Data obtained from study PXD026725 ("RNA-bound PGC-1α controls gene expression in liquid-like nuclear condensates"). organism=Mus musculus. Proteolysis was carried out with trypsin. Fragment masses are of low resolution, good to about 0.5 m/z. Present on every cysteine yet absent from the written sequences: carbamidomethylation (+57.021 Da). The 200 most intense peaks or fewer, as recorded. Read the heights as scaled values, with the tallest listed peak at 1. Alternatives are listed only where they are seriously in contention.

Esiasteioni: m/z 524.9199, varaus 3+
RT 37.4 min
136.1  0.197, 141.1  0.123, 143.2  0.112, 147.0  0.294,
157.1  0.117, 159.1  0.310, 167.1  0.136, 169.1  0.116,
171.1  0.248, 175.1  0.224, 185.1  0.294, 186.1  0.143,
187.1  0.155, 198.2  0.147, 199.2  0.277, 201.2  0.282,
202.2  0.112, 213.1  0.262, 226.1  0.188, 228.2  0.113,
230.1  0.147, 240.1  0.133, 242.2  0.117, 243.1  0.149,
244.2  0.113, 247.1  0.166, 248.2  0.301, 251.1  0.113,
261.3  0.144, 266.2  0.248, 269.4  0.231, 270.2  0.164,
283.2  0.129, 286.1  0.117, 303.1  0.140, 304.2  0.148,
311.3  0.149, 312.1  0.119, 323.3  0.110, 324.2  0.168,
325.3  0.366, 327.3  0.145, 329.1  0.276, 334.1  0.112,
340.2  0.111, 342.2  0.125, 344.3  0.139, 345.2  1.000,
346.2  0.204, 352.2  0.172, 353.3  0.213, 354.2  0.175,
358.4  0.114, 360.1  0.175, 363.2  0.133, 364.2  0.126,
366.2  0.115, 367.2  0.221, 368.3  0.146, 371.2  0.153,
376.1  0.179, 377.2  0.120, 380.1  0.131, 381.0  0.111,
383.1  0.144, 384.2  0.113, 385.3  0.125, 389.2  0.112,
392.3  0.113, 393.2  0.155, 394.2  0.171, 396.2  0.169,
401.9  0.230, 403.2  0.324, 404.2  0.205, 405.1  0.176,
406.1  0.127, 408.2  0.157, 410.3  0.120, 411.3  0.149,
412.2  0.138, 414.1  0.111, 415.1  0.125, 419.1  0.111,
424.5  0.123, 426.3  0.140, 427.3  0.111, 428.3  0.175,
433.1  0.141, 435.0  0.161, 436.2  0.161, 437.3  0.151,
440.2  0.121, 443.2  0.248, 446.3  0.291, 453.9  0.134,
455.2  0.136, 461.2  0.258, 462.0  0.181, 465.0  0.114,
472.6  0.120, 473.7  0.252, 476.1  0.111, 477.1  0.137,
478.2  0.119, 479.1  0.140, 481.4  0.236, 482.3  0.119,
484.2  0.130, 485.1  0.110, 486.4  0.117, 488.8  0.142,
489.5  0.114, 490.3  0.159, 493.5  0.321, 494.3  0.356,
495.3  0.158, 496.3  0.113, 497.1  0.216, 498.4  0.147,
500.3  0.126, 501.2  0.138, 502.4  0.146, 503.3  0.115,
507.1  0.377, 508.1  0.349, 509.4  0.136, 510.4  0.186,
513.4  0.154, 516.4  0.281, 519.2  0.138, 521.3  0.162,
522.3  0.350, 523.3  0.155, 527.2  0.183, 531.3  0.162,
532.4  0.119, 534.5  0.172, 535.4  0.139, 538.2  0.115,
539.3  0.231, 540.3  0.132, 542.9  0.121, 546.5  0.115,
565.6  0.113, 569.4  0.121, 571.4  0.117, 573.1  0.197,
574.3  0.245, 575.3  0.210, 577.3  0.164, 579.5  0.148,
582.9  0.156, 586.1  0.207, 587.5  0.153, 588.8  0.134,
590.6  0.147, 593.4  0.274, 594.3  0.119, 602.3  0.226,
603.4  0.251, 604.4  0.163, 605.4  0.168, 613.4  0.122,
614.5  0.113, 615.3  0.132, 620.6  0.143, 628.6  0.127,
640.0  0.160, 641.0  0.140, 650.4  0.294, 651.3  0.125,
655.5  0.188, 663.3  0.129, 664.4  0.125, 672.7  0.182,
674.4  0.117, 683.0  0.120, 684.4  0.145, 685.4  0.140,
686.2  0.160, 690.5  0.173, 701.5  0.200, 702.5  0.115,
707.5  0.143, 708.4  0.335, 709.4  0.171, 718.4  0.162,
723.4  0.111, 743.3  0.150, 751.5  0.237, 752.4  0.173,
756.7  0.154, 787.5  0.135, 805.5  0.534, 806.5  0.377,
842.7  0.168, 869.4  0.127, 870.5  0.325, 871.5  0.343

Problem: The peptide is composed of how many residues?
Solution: 13 residues in total.

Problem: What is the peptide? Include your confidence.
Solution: QSWHQTPDFTPTK (almost certain)

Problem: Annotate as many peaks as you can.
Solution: 147.0 = y1, 159.1 = immonium W, 248.2 = y2, 345.2 = y3, 403.2 = y7 2+, 446.3 = y4, 522.3 = b4-NH3, 523.3 = b4-NH3 13C, 539.3 = b4, 593.4 = y5, 594.3 = y5 13C, 708.4 = y6, 709.4 = y6 13C, 805.5 = y7

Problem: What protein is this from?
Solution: Zinc fingers and homeoboxes protein 3 (Zhx3, Q8C0Q2), residues 598 to 610.

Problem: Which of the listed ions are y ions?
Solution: y1, y2, y3, y4, y5, y6 and y7.

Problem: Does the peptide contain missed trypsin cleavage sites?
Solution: No missed sites.